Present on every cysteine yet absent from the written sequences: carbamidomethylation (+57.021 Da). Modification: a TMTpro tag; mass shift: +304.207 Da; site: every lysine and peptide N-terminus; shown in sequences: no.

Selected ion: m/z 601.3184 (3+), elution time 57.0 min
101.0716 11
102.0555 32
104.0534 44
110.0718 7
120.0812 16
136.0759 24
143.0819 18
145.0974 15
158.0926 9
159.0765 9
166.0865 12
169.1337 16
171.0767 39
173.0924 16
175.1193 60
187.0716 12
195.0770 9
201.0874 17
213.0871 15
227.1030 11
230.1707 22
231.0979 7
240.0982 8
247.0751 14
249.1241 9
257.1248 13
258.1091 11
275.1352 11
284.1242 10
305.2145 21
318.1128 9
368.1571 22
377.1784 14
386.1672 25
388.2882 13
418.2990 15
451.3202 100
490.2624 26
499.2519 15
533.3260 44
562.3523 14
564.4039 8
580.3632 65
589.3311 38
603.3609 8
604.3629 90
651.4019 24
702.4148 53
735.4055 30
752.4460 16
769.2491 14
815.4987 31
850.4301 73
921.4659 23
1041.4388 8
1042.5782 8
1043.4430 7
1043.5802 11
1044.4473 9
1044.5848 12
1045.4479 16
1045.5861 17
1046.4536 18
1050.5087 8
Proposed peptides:
1. LDAMDAETAEK - 90%
Modified residues: only the fixed ones
Molecular formula: C64[13C]14H130N14[15N]4O27S
Theoretical neutral mass: 1800.9425 Da
Matched intensity: 43%
Protein: ABC transporter F family member 1 (ABCF1, Q9FJH6)
Protein positions: 180-190
Order taken from the database: none
Fragment matches: y1 (451.32); b3 (604.36); b5 (850.43); y2 (580.36); imm(M) (104.05); b2 (533.33); imm(E) (102.06); b4 (735.41); y3 (651.40); b6 (921.47); tag ion (305.21); y4 (752.45); b1 (418.30); y2-H2O (562.35); int DAM (318.11); b7 (1050.51)

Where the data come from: Sample source (organism): Arabidopsis thaliana. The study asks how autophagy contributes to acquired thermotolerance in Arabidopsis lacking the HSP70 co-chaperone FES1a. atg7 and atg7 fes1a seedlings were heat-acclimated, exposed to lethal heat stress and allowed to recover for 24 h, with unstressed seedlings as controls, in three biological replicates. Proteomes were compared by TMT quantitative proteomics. Experimental condition: material: seedlings; medium: MS solid medium. The proteins had been digested by trypsin. The instrument in this experiment was Q Exactive HF; ions were fragmented by HCD.